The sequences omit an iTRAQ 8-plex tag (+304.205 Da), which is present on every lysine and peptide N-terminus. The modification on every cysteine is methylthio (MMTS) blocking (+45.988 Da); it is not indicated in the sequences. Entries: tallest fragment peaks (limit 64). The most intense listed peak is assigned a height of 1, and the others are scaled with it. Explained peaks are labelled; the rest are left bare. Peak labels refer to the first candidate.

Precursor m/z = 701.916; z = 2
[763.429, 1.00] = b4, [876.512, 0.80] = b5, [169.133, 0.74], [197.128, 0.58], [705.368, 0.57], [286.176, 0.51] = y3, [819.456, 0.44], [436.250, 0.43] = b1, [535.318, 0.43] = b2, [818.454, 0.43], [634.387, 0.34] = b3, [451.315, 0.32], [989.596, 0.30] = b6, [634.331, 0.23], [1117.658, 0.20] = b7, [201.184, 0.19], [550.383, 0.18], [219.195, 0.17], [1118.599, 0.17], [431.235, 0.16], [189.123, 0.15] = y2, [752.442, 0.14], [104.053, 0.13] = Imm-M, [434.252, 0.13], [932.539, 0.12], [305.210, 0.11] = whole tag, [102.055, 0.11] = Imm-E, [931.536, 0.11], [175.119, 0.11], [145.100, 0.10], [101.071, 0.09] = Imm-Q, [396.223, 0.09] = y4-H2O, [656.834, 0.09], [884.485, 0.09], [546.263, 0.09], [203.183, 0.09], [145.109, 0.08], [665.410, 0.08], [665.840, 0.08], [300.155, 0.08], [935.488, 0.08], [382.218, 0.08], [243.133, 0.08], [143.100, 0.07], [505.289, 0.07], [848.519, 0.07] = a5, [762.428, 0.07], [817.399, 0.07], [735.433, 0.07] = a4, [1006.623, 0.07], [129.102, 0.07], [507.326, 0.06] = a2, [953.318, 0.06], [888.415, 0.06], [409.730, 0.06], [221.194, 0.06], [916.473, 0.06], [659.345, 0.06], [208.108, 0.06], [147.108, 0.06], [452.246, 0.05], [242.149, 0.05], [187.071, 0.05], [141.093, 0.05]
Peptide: MVVELIQPVA
Estimated confidence: high, 99%
Theoretical neutral mass: 1401.8208 Da
Matched intensity: 42%
Cleavages seen: 8 of 9
Precursor neutral mass: 1401.817 Da
Residues the ladder does not order: V9-A10

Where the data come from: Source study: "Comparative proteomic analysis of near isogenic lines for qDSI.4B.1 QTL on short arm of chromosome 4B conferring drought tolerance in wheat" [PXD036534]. Sample source (organism): Triticum aestivum. The sample: strain: near-isogenic line pair qDSI.4B.1-8; material: flag leaf; time: 7 days after anthesis; fraction: 8. Proteolysis: trypsin. Spectra were acquired on Q Exactive HF.